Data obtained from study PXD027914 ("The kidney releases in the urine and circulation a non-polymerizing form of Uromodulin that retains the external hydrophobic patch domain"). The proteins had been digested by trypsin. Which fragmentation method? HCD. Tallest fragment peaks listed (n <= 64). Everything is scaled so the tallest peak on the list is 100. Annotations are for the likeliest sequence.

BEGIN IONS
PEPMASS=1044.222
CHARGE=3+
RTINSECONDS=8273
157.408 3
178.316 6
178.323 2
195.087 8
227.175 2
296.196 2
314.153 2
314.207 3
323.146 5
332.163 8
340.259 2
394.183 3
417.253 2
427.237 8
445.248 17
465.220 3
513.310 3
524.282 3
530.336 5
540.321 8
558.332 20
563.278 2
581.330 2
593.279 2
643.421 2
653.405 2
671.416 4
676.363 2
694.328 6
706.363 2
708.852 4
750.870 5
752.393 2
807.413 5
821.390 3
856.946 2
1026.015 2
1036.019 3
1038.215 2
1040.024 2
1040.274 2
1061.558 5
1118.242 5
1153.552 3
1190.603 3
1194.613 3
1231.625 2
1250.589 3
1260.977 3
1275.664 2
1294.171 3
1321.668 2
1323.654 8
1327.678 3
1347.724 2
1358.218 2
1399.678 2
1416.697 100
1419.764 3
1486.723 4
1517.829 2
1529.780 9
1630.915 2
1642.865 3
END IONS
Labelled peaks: 581.330 y5 | 694.328 b13^2+ | 750.870 b14^2+ | 807.413 b15^2+ | 856.946 b16^2+ | 1038.215 precursor-H2O^3+ | 1250.589 b12 | 1275.664 b24^2+ | 1294.171 y23^2+ | 1347.724 y12 | 1358.218 y24^2+ | 1517.829 y14 | 1630.915 y15
Rank 1: SATGVKDEDYIAHLLVANSHTTLLLFSSK
Conf.: fairly high
Next best: none in contention
Modified residues: none
Chemical formula: C140H224N36O45
Bond coverage: 9 of 28
Precursor neutral mass: 3129.644 Da
Probably co-isolated: LISMLIPEEGSQILTASER (2+, m/z 1044.06): 227.175 b2 | 314.207 b3 | 445.248 b4 | 558.332 b5 | 563.278 y5 | 671.416 b6 | 676.363 y6 | 1061.558 y10 | 1190.603 y11 | 1416.697 y13 | 1529.780 y14 | 1642.865 y15